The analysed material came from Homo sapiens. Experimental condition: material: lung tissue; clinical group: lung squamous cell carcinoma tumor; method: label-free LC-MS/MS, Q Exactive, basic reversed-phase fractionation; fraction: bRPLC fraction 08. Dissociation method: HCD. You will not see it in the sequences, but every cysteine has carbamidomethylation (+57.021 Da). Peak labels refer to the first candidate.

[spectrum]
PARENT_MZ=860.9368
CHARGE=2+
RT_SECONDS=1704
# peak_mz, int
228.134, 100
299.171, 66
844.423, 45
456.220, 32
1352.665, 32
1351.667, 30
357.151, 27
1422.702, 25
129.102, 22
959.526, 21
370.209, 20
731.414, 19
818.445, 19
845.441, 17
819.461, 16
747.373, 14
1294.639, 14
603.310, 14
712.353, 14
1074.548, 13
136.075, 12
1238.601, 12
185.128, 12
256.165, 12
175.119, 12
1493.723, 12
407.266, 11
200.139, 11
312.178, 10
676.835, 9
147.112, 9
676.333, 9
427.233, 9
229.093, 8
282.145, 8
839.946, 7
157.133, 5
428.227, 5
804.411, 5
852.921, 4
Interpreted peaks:
603.310: y5
731.414: y6
959.526: y8
1074.548: y9
1294.639: y11
1351.667: y12
676.333: y12^2
1422.702: y13
1493.723: y14
747.373: y14^2
228.134: b2
299.171: b3
370.209: b4
427.233: b5
200.139: a2
157.133: LA-28 internal
185.128: LA internal
229.093: NN internal
256.165: LAA internal
136.075: immonium Y
676.835: y12^2 iso1
1352.665: y12 iso1
Call: [Carbamyl]-ALAAGGYDVEKNNSRI
How sure: 99%
Mods: carbamylation on the N-terminus; Formula: C72H117N23O26; Calculated mass: 1719.8540 Da; Mass error: +2.9 ppm; Explained intensity: 63%; Bonds covered: 8 of 15; Source protein: Histone H1.5 (H1-5, P16401); Location: 68-83; Species: Homo sapiens; Order not fixed by the main ion series: A1-L2, G6-Y7, V9-E10, N12-I16